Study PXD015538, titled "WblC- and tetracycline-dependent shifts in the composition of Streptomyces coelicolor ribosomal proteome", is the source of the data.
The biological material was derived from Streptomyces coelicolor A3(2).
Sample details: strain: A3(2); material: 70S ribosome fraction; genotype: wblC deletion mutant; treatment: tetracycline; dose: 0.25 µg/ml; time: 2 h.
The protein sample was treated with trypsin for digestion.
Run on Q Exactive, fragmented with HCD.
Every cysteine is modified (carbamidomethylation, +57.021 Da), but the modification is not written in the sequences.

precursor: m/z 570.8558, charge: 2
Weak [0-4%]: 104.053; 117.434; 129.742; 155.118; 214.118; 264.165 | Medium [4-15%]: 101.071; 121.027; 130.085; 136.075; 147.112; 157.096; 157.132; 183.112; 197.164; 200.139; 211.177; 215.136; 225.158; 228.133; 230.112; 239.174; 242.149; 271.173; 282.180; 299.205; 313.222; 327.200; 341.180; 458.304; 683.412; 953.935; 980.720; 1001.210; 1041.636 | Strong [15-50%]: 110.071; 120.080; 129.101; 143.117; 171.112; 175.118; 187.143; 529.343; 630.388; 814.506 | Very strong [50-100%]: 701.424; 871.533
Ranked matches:
1. VGIGIATAGLLR (99%)
Monoisotopic mass: 1139.7026 Da; Precursor mass error: -4.9 ppm; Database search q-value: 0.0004; Protein: Glycosyltransferase (SCO2590, Q8CJZ1); Measured neutral mass: 1139.697 Da; Order taken from the database: G9-L11
Fragment ions: 129.10 a2+ | 143.12 internal GI-CO | 157.10 b2+ | 171.11 internal GI | 175.12 y1+ | 228.13 internal GIG | 230.11 internal TAG | 242.15 internal GIA | 271.17 y2-NH3+ | 299.21 a4+ | 327.20 b4+ | 458.30 y4+ | 529.34 y5+ | 630.39 y6+ | 701.42 y7+ | 814.51 y8+ | 871.53 y9+ | 1041.64 y11+